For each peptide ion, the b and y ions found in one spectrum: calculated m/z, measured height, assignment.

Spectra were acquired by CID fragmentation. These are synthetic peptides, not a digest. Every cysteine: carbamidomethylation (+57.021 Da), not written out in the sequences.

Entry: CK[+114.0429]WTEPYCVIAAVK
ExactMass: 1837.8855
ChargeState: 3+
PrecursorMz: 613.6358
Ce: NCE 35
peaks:
246.181 = 0.02 (y2)
317.218 = 0.03 (y3)
345.655 = 0.01 (b4++)
380.723 = 0.08 (y7++)
388.255 = 0.07 (y4)
403.176 = 0.06 (b2)
410.176 = 0.07 (b5++)
458.703 = 0.06 (b6++)
462.255 = 0.01 (y8++)
501.340 = 0.17 (y5)
510.781 = 1.00 (y9++)
540.234 = 0.15 (b7++)
575.302 = 0.07 (y10++)
589.255 = 0.10 (b3)
600.408 = 0.23 (y6)
625.826 = 0.02 (y11++)
669.784 = 0.08 (b9++)
690.303 = 0.04 (b4)
718.866 = 0.11 (y12++)
726.326 = 0.04 (b10++)
760.439 = 0.33 (y7)
761.844 = 0.12 (b11++)
797.363 = 0.08 (b12++)
819.345 = 0.41 (b5)
839.935 = 0.01 (y13++)
846.897 = 0.06 (b13++)
923.502 = 0.05 (y8)
1020.555 = 0.13 (y9)
1079.462 = 0.03 (b7)
$$$$

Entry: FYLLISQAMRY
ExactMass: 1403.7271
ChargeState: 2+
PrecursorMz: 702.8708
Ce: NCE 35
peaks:
311.139 = 0.13 (b2)
338.182 = 0.18 (y2)
424.223 = 0.19 (b3)
469.223 = 0.17 (y3)
537.307 = 0.21 (b4)
540.260 = 0.16 (y4)
547.805 = 0.03 (y9++)
612.334 = 1.00 (b10++)
650.391 = 0.24 (b5)
668.318 = 0.11 (y5)
737.423 = 0.05 (b6)
755.350 = 0.55 (y6)
865.482 = 0.06 (b7)
868.435 = 0.29 (y7)
936.519 = 0.09 (b8)
981.519 = 0.14 (y8)
1067.559 = 0.12 (b9)
1094.603 = 0.10 (y9)
1223.661 = 0.04 (b10)
$$$$

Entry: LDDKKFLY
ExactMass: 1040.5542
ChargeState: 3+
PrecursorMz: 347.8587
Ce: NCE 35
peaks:
182.081 = 0.16 (y1)
229.118 = 0.11 (b2)
374.205 = 0.02 (b6++)
407.229 = 0.24 (y6++)
430.747 = 0.13 (b7++)
442.234 = 0.04 (y3)
464.742 = 1.00 (y7++)
570.329 = 0.01 (y4)
747.404 = 0.02 (b6)
$$$$

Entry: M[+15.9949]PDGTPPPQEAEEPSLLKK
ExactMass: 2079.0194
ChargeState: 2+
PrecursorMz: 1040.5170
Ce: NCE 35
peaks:
360.122 = 0.01 (b3)
388.292 = 0.01 (y3)
417.144 = 0.02 (b4)
501.376 = 0.03 (y4)
518.192 = 0.19 (b5)
588.408 = 0.02 (y5)
684.872 = 0.04 (y12++)
685.461 = 0.16 (y6)
733.398 = 0.05 (y13++)
781.925 = 1.00 (y14++)
809.350 = 0.01 (b8)
814.503 = 0.05 (y7)
832.449 = 0.02 (y15++)
860.959 = 0.30 (y16++)
918.473 = 0.45 (y17++)
943.546 = 0.04 (y8)
966.999 = 0.01 (y18++)
967.464 = 0.05 (b18++)
1014.583 = 0.09 (y9)
1066.451 = 0.03 (b10)
1137.488 = 0.01 (b11)
1143.626 = 0.03 (y10)
1266.531 = 0.02 (b12)
1271.684 = 0.02 (y11)
1368.737 = 0.09 (y12)
1395.573 = 0.10 (b13)
1465.790 = 0.17 (y13)
1562.842 = 0.99 (y14)
1663.890 = 0.01 (y15)
1692.742 = 0.01 (b16)
1720.912 = 0.07 (y16)
1805.826 = 0.01 (b17)
$$$$